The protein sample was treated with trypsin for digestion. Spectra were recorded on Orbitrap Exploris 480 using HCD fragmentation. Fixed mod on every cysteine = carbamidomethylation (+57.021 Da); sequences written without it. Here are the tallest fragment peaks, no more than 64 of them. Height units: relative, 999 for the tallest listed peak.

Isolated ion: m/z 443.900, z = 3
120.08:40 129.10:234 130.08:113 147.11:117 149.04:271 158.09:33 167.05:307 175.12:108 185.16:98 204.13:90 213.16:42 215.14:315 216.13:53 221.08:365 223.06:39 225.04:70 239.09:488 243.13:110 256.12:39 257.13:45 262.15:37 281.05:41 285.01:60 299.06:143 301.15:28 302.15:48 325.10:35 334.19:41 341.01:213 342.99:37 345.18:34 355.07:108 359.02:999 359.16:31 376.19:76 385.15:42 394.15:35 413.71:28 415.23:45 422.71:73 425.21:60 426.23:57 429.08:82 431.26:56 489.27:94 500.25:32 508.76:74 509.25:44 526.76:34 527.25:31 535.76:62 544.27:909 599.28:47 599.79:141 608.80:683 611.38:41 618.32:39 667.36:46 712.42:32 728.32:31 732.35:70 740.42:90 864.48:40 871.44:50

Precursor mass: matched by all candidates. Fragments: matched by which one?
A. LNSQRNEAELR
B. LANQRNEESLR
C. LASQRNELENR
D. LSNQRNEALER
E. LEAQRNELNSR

Option E.

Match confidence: high
Labelled peaks: y1-NH3 158.09, y1 175.12, a2 215.14, b2 243.13, y2 262.15, y5-NH3²⁺ 301.15, y3-NH3 359.16, y3 376.19, y4 489.27, y8-NH3²⁺ 500.25, y8²⁺ 508.76, y9-NH3²⁺ 535.76, y9²⁺ 544.27, y10-H2O²⁺ 599.79, y10²⁺ 608.80, y5 618.32, y6 732.35, y7-NH3 871.44